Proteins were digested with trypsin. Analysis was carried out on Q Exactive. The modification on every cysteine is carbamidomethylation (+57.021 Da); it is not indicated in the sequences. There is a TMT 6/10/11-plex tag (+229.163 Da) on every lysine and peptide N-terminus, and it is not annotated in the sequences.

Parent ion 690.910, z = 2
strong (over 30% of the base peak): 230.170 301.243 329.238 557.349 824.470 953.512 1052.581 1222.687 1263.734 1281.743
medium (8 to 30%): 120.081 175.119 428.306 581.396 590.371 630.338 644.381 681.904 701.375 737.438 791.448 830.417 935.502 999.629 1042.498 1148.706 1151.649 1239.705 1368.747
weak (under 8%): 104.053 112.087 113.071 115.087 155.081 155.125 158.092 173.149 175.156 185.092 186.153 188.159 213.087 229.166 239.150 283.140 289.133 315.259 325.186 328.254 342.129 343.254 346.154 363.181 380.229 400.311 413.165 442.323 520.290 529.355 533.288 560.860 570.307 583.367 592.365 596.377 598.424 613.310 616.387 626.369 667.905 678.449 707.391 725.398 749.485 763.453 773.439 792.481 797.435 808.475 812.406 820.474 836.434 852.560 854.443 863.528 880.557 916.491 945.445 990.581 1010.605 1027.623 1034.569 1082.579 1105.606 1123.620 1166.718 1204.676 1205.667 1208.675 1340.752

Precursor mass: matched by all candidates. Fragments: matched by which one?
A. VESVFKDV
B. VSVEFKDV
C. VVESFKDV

Option C. How many b and y ions match? 8 for A, 8 for B and 12 for C.

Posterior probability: 99%
Matched peaks:
120.081: immonium F
230.170: cleaved tag
301.243: a1
329.238: b1
400.311: a2
428.306: b2
529.355: a3
557.349: b3
590.371: y3
592.365: internal SFK
616.387: a4
626.369: b4-H2O
644.381: b4
681.904: prec-H2O 2+
707.391: internal SFKD
737.438: y4
763.453: a5
773.439: b5-H2O
791.448: b5
824.470: y5
935.502: y6-H2O
953.512: y6
1034.569: y7-H2O
1052.581: y7
1148.706: b6
1263.734: b7